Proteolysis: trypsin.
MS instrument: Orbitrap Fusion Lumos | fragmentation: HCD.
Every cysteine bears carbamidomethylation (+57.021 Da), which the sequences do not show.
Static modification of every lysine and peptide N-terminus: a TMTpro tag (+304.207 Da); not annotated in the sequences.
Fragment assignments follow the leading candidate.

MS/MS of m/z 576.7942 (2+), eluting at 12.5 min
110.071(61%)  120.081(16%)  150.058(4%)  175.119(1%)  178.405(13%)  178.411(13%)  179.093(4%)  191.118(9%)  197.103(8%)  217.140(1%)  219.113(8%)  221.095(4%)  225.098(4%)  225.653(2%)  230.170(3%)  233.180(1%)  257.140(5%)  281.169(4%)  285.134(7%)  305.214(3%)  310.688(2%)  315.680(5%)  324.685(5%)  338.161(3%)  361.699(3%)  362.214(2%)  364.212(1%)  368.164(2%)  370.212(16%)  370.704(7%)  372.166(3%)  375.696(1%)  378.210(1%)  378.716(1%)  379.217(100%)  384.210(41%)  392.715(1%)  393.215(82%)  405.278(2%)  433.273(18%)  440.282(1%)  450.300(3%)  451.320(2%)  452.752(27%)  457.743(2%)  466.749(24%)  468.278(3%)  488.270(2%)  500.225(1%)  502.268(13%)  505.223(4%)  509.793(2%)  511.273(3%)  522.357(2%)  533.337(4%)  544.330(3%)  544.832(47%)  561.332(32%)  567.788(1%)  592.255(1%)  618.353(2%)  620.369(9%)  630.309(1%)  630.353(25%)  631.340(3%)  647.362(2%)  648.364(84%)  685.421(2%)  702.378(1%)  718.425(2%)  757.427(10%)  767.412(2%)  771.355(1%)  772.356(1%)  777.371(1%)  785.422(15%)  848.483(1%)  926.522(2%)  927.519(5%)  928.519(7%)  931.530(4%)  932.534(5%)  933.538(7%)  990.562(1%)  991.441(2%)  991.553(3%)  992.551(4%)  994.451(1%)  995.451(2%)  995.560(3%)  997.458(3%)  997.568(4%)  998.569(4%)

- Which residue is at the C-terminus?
  M = methionine.

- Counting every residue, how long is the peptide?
  Residues: 7.

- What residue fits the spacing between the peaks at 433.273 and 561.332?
  The distance between the peaks is 128.059, which fits the residue mass of glutamine (Q), 128.059.

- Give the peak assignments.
  110.071 = imm H; 120.081 = imm F; 150.058 = y1; 191.118 = internal FA-CO; 197.103 = internal SH-CO; 219.113 = internal FA; 221.095 = y2; 225.098 = internal SH; 257.140 = internal HF-CO; 285.134 = internal HF; 305.214 = intact tag; 368.164 = y3; 372.166 = internal SHF; 384.210 = b4-H2O 2+; 393.215 = b4 2+; 405.278 = a1; 433.273 = b1; 457.743 = b5-H2O 2+; 466.749 = b5 2+; 500.225 = internal QSHF; 502.268 = b6 2+; 505.223 = y4; 533.337 = a2; 561.332 = b2; 567.788 = precursor-H2O 2+; 592.255 = y5; 620.369 = a3; 630.353 = b3-H2O; 631.340 = b3-NH3; 648.364 = b3; 757.427 = a4; 767.412 = b4-H2O; 785.422 = b4

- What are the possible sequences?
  {"QQSHFAM": "98%"}

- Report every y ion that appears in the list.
  y1, y2, y3, y4 and y5.

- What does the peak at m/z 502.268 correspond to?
  The ion at m/z 502.268 is b6 2+, corresponding to the first 6 residues (QQSHFA), charge 2+.

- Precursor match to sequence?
  Calculated m/z 576.7932 implies an error of +1.8 ppm.

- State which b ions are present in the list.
  b1, b2, b3, b4, b5 and b6.